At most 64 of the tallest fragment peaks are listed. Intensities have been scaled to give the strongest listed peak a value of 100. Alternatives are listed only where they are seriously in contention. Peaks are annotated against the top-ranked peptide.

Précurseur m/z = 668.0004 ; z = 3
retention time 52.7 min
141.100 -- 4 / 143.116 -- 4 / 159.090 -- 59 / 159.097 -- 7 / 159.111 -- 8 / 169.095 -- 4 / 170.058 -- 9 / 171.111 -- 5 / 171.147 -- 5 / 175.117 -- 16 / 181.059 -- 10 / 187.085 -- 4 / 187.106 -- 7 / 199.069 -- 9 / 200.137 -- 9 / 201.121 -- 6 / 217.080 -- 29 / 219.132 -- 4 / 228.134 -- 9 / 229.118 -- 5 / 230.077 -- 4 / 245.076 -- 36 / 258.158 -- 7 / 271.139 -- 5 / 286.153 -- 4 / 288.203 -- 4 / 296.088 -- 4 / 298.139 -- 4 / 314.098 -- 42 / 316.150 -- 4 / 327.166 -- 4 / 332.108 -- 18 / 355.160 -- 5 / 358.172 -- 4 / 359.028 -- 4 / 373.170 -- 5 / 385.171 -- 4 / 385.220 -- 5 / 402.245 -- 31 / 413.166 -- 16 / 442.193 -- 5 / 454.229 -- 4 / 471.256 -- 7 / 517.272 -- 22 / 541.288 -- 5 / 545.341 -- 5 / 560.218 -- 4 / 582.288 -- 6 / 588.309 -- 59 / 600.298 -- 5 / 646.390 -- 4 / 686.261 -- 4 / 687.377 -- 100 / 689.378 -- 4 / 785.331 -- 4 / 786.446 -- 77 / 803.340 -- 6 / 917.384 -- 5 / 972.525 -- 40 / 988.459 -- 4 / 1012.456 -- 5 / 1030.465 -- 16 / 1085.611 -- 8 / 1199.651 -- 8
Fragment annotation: 175.12 y1 +R, 288.20 y2 +I, 402.25 y3 +N, 517.27 y4 +D, 588.31 y5 +A, 687.38 y6 +V, 786.45 y7 +V, 972.53 y8 +W, 1085.61 y9 +L, 1199.65 y10 +N, 245.08 b2 +DE, 332.11 b3 +S, 560.22 b5 +VE, 803.34 b8 +SGV, 917.38 b9 +N, 1030.47 b10 +L, 385.22 y3-17, 314.10 b3-18, 413.17 b4-18, 686.26 b7-18, 785.33 b8-18, 1012.46 b10-18, 217.08 a2, 143.12 int(VA-28), 159.11 int(SV-28), 169.10 int(SV-18), 171.11 int(VA), 187.11 int(SV), 200.14 int(NL-28), 201.12 int(VE-28), 228.13 int(NL), 229.12 int(VE), 230.08 int(DN), 258.16 int(WV-28), 271.14 int(GVN), 286.15 int(WV), 298.14 int(ESV-18), 316.15 int(ESV), 358.17 int(SGVN), 373.17 int(VESG), 159.09 W immonium
Candidate: DESVESGVNLWVVADNIR
How sure: 99%
Molecular formula: C86H136N24O31
Calculated monoisotopic mass: 2000.9803 Da
Precursor mass error: -0.5 ppm
Matched intensity: 85%
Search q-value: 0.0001
Neutral mass: 2000.979 Da

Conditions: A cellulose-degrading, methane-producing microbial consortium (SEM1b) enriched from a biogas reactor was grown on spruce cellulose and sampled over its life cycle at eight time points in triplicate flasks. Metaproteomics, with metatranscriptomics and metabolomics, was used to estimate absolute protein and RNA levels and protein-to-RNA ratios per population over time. Conditions of this sample: organism: SEM1b microbial consortium (Ruminiclostridium thermocellum, Coprothermobacter proteolyticus, Methanothermobacter thermautotrophicus and others); material: cells from culture; medium: spruce cellulose medium; time: 13 h. Proteolytic enzyme: trypsin. Instrument: Q Exactive, HCD.